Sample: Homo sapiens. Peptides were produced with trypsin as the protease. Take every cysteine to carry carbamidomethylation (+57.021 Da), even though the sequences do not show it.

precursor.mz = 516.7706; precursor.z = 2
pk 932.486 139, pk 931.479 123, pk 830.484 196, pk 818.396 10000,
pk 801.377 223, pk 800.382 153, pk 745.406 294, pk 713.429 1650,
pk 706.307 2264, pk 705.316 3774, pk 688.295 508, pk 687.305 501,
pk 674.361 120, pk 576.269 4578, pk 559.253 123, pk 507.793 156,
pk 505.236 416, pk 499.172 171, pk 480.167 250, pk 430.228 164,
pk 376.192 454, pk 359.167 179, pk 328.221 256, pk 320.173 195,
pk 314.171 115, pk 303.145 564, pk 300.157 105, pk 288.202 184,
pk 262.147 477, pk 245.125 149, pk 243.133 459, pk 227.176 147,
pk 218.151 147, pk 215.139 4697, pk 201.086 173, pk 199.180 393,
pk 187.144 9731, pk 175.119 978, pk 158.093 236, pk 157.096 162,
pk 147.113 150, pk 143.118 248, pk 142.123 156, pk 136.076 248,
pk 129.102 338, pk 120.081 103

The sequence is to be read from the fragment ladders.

From precursor m/z 516.7706 and charge 2+, the neutral mass comes to 1031.527 Da.

y ladder, read from the C-terminal end, beginning with water plus a proton (19.018):
y1 175.119: +156.101 = R
y2 262.147: +87.028 = S
y3 376.192: +114.045 = N
y4 505.236: +129.044 = E
y5 576.269: +71.033 = A
y6 705.316: +129.047 = E
y7 818.396: +113.080 = L/I
y8 931.479: +113.083 = L/I
Step from the last y ion to MH+: 101.05 = T

b ladder (N-terminus first), start = proton (1.007):
b2 215.139: +214.132 = perhaps L/I + T (order unknown)
b3 328.221: +113.082 = L/I

Calculated mass 1031.525 Da; matched peptide TLLEAENSR. The ladders do not distinguish L from I.

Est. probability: 0.99
Peaks accounted for: y1-NH3 158.09, y1 175.12, a2 187.14, internal LL-CO 199.18, internal EA 201.09, b2 215.14, internal LL 227.18, internal LE 243.13, y2-NH3 245.13, y2 262.15, internal LEA 314.17, b3 328.22, y3-NH3 359.17, y3 376.19, y4 505.24, y5-NH3 559.25, y5 576.27, y6-H2O 687.31, y6-NH3 688.30, y6 705.32, y7-H2O 800.38, y7-NH3 801.38, y7 818.40, y8 931.48, y8 isotope 932.49